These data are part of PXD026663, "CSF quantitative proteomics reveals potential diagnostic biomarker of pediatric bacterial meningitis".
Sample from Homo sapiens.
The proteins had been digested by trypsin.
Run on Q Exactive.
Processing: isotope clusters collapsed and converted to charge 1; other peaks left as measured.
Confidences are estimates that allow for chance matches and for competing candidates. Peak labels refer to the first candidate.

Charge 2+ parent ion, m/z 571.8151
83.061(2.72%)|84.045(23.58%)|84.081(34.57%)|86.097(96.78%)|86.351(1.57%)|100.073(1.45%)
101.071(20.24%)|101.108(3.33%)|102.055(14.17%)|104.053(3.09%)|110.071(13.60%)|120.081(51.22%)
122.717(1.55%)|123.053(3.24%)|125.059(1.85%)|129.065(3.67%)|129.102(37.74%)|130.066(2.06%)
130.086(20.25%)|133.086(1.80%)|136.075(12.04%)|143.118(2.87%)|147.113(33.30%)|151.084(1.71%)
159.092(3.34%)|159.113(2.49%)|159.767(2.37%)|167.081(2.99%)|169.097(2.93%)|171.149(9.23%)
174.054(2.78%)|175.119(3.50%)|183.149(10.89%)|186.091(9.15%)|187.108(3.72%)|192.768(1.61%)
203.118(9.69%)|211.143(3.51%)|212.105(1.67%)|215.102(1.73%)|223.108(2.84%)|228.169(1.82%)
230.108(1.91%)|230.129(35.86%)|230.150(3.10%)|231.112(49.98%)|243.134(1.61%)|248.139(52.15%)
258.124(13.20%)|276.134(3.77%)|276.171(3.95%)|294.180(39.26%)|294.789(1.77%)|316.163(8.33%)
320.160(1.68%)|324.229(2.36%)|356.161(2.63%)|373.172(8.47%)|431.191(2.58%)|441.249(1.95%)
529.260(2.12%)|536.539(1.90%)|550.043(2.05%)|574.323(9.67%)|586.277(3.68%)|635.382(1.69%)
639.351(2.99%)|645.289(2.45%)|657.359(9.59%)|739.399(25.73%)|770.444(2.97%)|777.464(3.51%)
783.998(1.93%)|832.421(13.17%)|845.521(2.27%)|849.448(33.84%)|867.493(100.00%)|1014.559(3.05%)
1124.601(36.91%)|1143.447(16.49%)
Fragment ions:
m/z 147.113: y1 +K
m/z 294.180: y2 +F
m/z 431.191: y3 +D[Cation:Na]
m/z 657.359: y5 +LL
m/z 770.444: y6 +I
m/z 867.493: y7 +P
m/z 1014.559: y8 +F
m/z 276.134: b2 +QF
m/z 849.448: b7
m/z 129.102: y1-H2O
m/z 130.086: y1-NH3
m/z 276.171: y2-H2O
m/z 639.351: y5-H2O
m/z 258.124: b2-H2O
m/z 356.161: b3-NH3
m/z 832.421: b7-NH3
m/z 101.071: a1
m/z 248.139: a2
m/z 183.149: PI-CO internal
m/z 211.143: PI internal
m/z 324.229: PIL internal
m/z 574.323: PILLD[Cation:Na] internal
m/z 84.045: imm Q-NH3
m/z 84.081: imm K-NH3
m/z 86.097: imm L/I
m/z 101.108: imm K
m/z 120.081: imm F
First choice: QFPILLDFK + a sodium ion in place of a proton (+21.982 Da) (site open), very likely
Neutral mass: 1141.616 Da